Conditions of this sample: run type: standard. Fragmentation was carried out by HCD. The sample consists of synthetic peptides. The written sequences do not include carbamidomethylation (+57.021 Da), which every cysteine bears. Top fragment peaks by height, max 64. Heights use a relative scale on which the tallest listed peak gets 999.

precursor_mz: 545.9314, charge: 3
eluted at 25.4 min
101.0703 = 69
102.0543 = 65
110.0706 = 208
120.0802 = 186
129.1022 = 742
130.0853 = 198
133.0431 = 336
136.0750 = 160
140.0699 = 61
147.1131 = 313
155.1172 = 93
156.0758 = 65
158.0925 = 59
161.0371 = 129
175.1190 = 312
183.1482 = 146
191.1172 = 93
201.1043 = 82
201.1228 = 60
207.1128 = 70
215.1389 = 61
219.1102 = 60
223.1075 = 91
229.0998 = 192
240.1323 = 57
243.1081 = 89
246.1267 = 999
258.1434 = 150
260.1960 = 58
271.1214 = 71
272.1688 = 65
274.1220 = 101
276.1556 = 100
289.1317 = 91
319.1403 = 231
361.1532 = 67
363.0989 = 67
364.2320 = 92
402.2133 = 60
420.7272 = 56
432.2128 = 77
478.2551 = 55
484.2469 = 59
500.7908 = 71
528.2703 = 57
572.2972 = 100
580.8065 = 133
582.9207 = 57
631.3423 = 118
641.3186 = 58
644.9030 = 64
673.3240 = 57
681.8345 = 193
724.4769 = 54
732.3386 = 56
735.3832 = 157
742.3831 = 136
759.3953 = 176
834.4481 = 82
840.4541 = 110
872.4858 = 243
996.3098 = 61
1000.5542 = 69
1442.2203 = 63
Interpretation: CLSDCKLQNQLEK, confident
Mass error: -2.0 ppm
Explained intensity: 56%
Explained peaks:
y1: 147.1131
y2: 276.1556
y5: 631.3423
y6: 759.3953
y7: 872.4858
y8++: 500.7908
y9++: 580.8065
y11++: 681.8345
b2: 274.1220
b3: 361.1532
y1-H2O: 129.1022
y1-NH3: 130.0853
y2-H2O: 258.1434
y6-NH3: 742.3831
y9-NH3++: 572.2972
y11-NH3++: 673.3240
a1: 133.0431
a2: 246.1267
internal LS: 201.1228
internal QN: 243.1081
internal CK: 289.1317
internal SDC: 363.0989
internal CKL: 402.2133
Imm-Q: 101.0703
Imm-E: 102.0543